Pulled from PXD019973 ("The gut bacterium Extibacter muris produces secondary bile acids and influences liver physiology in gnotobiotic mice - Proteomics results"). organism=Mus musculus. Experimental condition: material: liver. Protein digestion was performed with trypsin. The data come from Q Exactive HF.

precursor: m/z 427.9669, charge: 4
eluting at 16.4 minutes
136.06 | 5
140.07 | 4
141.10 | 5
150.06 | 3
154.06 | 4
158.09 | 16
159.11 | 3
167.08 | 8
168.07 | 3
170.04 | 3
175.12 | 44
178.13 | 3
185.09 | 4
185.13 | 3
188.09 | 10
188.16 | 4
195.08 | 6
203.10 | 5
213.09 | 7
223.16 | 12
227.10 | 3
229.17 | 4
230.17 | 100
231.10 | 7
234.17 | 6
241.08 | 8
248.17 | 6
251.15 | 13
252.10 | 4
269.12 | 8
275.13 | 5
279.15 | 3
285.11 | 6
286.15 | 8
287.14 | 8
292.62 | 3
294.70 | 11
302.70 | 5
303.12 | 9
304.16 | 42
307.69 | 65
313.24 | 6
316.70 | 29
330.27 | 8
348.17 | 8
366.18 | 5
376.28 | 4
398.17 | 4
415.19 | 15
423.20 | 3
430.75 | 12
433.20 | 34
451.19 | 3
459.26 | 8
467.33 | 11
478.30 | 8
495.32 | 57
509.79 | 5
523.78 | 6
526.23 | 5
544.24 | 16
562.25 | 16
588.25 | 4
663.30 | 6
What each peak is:
158.09,y1-NH3
175.12,y1
203.10,internal ET-CO
213.09,internal ET-H2O
223.16,internal HL-CO
230.17,intact tag
231.10,internal ET
248.17,b2^2+
251.15,internal HL
275.13,internal HH
286.15,y2-H2O
287.14,y2-NH3
304.16,y2
307.69,b3-H2O^2+
316.70,b3^2+
330.27,a1
366.18,internal HLD
415.19,y3-H2O
423.20,internal HLDG
430.75,b5^2+
433.20,y3
459.26,b6^2+
467.33,a2
478.30,b2-NH3
495.32,b2
523.78,b7^2+
544.24,y4-H2O
562.25,y4
663.30,y5
Putative IDs:
#1 K(+229.16)HHLDGETEEER (moderate)
#2 (+229.16)-KHHLDGETEEER (very low)
Too few site-determining ions to place the modification firmly.
From protein: Glutathione S-transferase Mu 1 (Gstm1, P10649) | Precursor neutral mass: 1707.838 Da